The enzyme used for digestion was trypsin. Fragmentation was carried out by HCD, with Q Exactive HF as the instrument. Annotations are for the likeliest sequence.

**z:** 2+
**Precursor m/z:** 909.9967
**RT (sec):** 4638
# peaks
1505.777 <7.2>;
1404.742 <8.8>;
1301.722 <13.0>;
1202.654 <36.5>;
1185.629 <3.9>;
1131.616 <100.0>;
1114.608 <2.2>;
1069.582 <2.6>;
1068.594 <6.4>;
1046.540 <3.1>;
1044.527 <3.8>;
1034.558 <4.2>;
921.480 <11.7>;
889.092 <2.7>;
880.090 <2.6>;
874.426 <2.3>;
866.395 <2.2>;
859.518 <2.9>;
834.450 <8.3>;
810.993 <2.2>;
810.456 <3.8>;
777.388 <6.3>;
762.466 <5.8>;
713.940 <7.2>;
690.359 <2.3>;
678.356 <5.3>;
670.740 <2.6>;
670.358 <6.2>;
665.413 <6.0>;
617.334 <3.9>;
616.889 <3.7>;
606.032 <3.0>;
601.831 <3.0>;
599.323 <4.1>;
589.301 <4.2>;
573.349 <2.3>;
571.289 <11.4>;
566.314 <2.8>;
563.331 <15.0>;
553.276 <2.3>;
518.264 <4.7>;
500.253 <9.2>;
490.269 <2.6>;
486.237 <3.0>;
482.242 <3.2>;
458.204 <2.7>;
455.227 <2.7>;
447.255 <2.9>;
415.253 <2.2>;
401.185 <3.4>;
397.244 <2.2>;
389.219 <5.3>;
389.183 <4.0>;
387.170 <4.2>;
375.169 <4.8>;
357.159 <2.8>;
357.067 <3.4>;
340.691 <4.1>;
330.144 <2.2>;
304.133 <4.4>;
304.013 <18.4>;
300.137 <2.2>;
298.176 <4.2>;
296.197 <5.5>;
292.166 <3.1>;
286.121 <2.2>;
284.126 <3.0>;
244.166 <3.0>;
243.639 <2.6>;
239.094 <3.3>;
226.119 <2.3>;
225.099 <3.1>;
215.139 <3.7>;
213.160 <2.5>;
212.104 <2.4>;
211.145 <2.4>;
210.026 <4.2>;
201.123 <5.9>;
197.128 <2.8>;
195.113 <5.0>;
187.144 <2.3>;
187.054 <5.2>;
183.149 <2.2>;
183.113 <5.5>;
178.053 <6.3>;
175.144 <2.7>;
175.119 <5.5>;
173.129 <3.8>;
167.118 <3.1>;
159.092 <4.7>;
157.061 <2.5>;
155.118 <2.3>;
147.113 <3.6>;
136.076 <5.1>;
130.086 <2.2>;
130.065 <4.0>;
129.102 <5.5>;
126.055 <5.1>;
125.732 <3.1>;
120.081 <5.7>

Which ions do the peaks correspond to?
175.119: y_1 +R
563.331: y_4 +FQL
678.356: y_5 +D
834.450: y_7 +GV
921.480: y_8 +S
1034.558: y_9 +L
1131.616: y_10 +P
566.314: y_10 2+
1202.654: y_11 +A
601.831: y_11 2+
1301.722: y_12 +V
1404.742: y_13 +C
1505.777: y_14 +T
201.123: b_2 +VT
415.253: b_4 +LT
518.264: b_5 +C
617.334: b_6 +V
1185.629: y_11-NH3
183.113: b_2-H2O
296.197: b_3-H2O
397.244: b_4-H2O
500.253: b_5-H2O
599.323: b_6-H2O
670.358: b_7-H2O
173.129: a_2
490.269: a_5
183.149: int(PL-CO)
187.144: int(TL-CO)
197.128: int(TL-H2O)
211.145: int(PL)
215.139: int(TL)
286.121: int(TCV-H2O)
298.176: int(PLS)
304.133: int(TCV)
375.169: int(TCVA)
389.219: int(FQL)
120.081: imm(F)

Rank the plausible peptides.
VTLTCVAPLSGVDFQLR - 99%